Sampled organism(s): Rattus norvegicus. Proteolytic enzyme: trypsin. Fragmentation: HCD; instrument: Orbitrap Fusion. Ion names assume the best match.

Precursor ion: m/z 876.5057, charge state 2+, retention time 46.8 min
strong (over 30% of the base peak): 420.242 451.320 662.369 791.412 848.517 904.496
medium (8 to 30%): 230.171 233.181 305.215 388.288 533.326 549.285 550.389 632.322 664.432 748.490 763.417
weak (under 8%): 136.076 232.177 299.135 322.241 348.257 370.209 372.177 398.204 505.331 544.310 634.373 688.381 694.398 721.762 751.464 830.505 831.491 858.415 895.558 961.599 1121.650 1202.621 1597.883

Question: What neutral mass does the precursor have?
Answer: (m/z − 1.00728) × 2 = 1750.997 Da.

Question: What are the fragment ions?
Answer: 451.320 y1 | 550.389 y2 | 664.432 y3 | 751.464 y4 | 848.517 y5 | 961.599 y6 | 420.242 b1 | 533.326 b2 | 662.369 b3 | 791.412 b4 | 904.496 b5 | 1202.621 b8 | 830.505 y5-H2O | 831.491 y5-NH3 | 505.331 a2 | 634.373 a3 | 763.417 a4 | 299.135 internal PSN | 372.177 internal LEE | 398.204 internal PSNV | 305.215 tag ion

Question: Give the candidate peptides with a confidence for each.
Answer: (+304.21)-DLEEIPSNVK(+304.21) [0.99]

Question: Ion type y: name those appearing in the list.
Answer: y1, y2, y3, y4, y5 and y6.